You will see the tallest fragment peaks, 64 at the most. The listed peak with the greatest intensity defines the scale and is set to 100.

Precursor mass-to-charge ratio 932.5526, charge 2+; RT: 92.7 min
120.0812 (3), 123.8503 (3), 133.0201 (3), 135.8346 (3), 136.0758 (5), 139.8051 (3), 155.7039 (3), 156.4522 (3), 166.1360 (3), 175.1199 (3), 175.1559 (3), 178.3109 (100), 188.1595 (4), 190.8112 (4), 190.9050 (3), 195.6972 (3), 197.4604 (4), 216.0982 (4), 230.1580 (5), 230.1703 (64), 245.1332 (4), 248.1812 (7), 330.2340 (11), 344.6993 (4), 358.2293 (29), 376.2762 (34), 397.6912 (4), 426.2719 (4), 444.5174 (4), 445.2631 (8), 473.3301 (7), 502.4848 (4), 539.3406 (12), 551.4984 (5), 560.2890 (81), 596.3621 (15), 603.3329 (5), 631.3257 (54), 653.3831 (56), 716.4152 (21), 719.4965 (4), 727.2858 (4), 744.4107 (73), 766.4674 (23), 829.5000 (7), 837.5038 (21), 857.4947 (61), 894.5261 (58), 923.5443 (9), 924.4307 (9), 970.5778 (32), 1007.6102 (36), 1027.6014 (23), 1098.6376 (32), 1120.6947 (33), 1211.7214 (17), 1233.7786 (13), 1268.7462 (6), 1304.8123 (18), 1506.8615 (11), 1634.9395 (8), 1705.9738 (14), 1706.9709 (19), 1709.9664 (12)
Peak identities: 136.0758 immonium Y; 230.1703 intact tag; 330.2340 a1; 358.2293 b1; 376.2762 y1; 445.2631 b2; 539.3406 y2; 560.2890 b3; 596.3621 y3; 603.3329 a4; 631.3257 b4; 653.3831 y4; 716.4152 a5; 744.4107 b5; 766.4674 y5; 829.5000 a6; 837.5038 y6; 857.4947 b6; 894.5261 y7; 923.5443 precursor-18^2+; 970.5778 b7; 1007.6102 y8; 1027.6014 b8; 1098.6376 b9; 1120.6947 y9; 1211.7214 b10; 1233.7786 y10; 1268.7462 b11; 1304.8123 y11
Best match: [TMT6plex]-QSDAILLGAIGGYK[TMT6plex] (prob. 99%)
Modified residues: a TMT 6/10/11-plex tag on the N-terminus and a TMT 6/10/11-plex tag on K14
Calculated mass: 1863.0871 Da
Explained intensity: 75%
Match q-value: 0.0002
Neutral mass: 1863.091 Da
Order not fixed by the main ion series: none

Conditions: Taxonomy: Arabidopsis thaliana. Conditions of this sample: strain: Col-4; material: seedlings; genotype: wild type; medium: half-strength Murashige and Skoog, 1% sucrose, agar; fraction: 5. Digestion: trypsin. How were the spectra acquired? On Orbitrap Fusion Lumos, using HCD.